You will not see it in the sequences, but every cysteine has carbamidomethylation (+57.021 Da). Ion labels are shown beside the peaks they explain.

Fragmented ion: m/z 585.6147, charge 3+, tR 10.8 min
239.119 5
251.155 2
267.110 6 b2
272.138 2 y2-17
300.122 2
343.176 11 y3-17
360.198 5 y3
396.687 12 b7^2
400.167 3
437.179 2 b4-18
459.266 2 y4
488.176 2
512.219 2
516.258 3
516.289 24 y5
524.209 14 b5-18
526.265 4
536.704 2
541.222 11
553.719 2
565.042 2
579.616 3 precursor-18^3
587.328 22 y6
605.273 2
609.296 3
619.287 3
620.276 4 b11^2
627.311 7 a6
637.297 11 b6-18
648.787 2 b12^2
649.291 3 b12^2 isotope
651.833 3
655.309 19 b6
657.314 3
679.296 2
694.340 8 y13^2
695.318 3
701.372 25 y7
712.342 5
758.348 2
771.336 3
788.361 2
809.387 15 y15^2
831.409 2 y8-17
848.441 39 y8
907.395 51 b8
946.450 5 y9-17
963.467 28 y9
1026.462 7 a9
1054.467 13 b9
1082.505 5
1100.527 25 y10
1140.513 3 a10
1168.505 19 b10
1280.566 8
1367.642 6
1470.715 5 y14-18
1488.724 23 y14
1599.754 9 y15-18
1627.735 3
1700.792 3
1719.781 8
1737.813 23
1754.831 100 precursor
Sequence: HETSSIHDFNAGVANR - 0.99
Theoretical neutral mass: 1753.8132 Da | Explained intensity: 80% | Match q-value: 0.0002 | Neutral mass: 1753.822 Da | Residues the ladder does not order: S4-I6, A14-R16

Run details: Proteolysis was carried out with trypsin. For these measurements the instrument was timsTOF Pro.